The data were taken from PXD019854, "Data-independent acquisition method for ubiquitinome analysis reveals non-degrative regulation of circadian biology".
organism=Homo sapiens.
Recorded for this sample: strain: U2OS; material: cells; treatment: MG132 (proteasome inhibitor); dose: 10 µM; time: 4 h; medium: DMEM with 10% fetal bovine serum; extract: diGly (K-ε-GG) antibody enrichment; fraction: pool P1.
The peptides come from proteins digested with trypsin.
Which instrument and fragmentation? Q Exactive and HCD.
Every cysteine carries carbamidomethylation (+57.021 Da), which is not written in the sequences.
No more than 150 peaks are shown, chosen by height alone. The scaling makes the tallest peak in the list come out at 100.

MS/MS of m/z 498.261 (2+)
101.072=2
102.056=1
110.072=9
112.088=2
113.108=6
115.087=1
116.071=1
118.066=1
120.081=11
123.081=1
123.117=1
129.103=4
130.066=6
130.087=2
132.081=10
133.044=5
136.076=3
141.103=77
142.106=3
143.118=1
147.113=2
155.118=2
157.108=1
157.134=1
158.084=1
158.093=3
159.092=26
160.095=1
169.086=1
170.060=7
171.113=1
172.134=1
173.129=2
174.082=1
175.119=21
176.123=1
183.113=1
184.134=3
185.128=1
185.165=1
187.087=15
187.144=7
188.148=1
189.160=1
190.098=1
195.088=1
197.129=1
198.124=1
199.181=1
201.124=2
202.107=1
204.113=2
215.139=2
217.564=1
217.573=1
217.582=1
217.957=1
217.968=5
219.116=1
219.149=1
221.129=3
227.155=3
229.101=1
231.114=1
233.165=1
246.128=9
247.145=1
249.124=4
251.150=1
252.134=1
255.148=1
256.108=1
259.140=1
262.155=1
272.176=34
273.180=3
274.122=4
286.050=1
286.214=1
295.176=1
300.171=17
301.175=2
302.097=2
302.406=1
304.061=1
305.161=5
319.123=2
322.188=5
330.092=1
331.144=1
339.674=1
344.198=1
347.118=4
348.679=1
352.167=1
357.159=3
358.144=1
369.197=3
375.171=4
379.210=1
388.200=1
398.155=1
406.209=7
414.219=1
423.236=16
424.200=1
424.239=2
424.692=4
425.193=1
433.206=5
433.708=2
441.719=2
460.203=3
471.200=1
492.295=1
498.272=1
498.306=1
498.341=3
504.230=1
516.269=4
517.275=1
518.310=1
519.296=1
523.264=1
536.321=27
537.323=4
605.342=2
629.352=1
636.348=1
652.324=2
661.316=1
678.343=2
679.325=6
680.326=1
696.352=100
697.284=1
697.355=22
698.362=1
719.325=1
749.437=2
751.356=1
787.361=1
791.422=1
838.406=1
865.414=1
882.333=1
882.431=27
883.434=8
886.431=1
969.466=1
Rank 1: IWCITFR (confident, 99%)
Calculated mass: 994.5059 Da
Explained intensity: 62%
Bonds covered: 6 of 6
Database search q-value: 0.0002
Protein match: Serine-protein kinase ATM (ATM, Q13315)
Protein positions: 487-493
Neutral mass: 994.507 Da
Order not fixed by the main ion series: none
Explained peaks: y5 696.352, a2 272.176, y4 536.321, y6 882.431, imm W 159.092, y5 M+1 697.355, y1 175.119, b2 300.171, y3 423.236, imm F 120.081, int(CI-CO) 246.128, y6 M+1 883.434, y3-NH3 406.209, int(IT-CO) 187.144, y5-NH3 679.325, y2 322.188, y2-NH3 305.161, imm C(cam) 133.044, y6-NH3(2+) 433.206, y4 M+1 537.323, int(CIT) 375.171, int(CI) 274.122, int(TF) 249.124, int(WC) 347.118, b3 460.203, y1-NH3 158.093, int(CIT-H2O) 357.159, a2 M+1 273.180, int(TF-CO) 221.129, y5-H2O 678.343, y3 M+1 424.239, y6-NH3(2+) M+1 433.708, b2 M+1 301.175, int(IT) 215.139, imm R-NH3 112.088, int(WC-CO) 319.123, y6(2+) 441.719, imm W M+1 160.095, y4-H2O 518.310, y5-H2O(2+) 339.674, y5-NH3 M+1 680.326, y4-NH3 519.296, y5(2+) 348.679, y1-H2O 157.108, y5 M+2 698.362, int(TF-H2O) 231.114, int(IT-H2O) 197.129, int(IT-CO) M+1 188.148, y1 M+1 176.123